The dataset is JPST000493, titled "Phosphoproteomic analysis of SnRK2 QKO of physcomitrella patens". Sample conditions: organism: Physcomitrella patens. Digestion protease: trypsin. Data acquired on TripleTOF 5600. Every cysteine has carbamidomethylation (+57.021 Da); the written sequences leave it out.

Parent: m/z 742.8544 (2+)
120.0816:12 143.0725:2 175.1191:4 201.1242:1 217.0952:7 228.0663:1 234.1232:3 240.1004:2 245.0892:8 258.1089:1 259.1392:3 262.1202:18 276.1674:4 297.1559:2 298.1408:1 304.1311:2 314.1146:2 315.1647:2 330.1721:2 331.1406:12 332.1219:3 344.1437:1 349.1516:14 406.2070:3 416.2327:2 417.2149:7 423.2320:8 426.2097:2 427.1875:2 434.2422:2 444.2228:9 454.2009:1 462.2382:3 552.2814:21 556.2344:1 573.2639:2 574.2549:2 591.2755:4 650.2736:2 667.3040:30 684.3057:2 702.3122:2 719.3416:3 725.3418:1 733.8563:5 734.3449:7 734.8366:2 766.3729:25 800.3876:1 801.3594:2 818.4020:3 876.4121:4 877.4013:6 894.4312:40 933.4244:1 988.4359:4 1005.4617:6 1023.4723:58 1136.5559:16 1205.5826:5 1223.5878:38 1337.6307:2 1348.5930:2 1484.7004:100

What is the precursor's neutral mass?
A neutral mass of 1483.694 Da follows from (m/z − 1.00728) × 2.

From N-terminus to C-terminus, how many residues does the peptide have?
A total of 12 residues.

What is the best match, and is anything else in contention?
FNSLEQVDEFTR (confident)

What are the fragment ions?
120.0816: imm F, 175.1191: y1, 201.1242: int(SL), 234.1232: a2, 245.0892: b2-17, 258.1089: int(EQ), 259.1392: y2-17, 262.1202: b2, 276.1674: y2, 297.1559: int(NSL-18), 315.1647: int(NSL), 331.1406: b3-18, 332.1219: b3-17, 344.1437: int(VDE), 349.1516: b3, 406.2070: y3-17, 423.2320: y3, 434.2422: a4, 444.2228: b4-18, 462.2382: b4, 552.2814: y4, 573.2639: b5-18, 574.2549: b5-17, 591.2755: b5, 650.2736: y5-17, 667.3040: y5, 702.3122: b6-17, 719.3416: b6, 733.8563: parent-18^2+, 734.3449: parent-17^2+, 766.3729: y6, 800.3876: b7-18, 818.4020: b7, 876.4121: y7-18, 877.4013: y7-17, 894.4312: y7, 933.4244: b8, 1005.4617: y8-18, 1023.4723: y8, 1136.5559: y9, 1205.5826: y10-18, 1223.5878: y10, 1337.6307: y11, 1484.7004: parent

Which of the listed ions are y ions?
y1, y2, y3, y4, y5, y6, y7, y8, y9, y10 and y11.

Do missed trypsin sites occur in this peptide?
Missed sites: 0.

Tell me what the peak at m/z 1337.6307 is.
For m/z 1337.6307, the assignment is y11: the last 11 residues (NSLEQVDEFTR), charge 1+.